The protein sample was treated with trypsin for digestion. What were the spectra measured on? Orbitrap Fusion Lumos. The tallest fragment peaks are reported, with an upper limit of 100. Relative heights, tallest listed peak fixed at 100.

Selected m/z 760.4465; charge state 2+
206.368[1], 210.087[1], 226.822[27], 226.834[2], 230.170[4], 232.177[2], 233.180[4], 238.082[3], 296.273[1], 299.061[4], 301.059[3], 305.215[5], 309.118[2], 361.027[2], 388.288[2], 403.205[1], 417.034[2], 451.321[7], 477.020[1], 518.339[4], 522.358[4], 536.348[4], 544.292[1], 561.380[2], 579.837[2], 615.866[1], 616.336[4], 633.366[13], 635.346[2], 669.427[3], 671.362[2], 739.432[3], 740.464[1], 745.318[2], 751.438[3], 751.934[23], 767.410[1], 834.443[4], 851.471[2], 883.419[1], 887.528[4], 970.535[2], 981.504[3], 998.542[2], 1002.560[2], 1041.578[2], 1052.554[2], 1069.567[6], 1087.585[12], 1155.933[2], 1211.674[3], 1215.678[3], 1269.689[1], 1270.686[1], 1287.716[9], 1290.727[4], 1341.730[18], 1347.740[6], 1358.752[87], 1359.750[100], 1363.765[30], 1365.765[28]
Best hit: [TMTpro]-GRDFAFAK[TMTpro] (confidence 99%)
Modifications: a TMTpro tag on the N-terminus and a TMTpro tag on K8
Chemical formula: C58[13C]14H112N14[15N]4O17
Mass error: -1.3 ppm
Matched intensity: 17%
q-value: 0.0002
Neutral mass: 1518.878 Da
Order taken from the database: none
What each peak is: 451.321 is y_1 | 522.358 is y_2 | 669.427 is y_3 | 740.464 is y_4 | 887.528 is y_5 | 1002.560 is y_6 | 579.837 is y_7^2+ | 518.339 is b_2 | 633.366 is b_3 | 851.471 is b_5 | 998.542 is b_6 | 616.336 is b_3-17 | 834.443 is b_5-17 | 1052.554 is b_7-17 | 751.438 is precursor-18^2+ | 751.934 is precursor-17^2+ | 305.215 is whole tag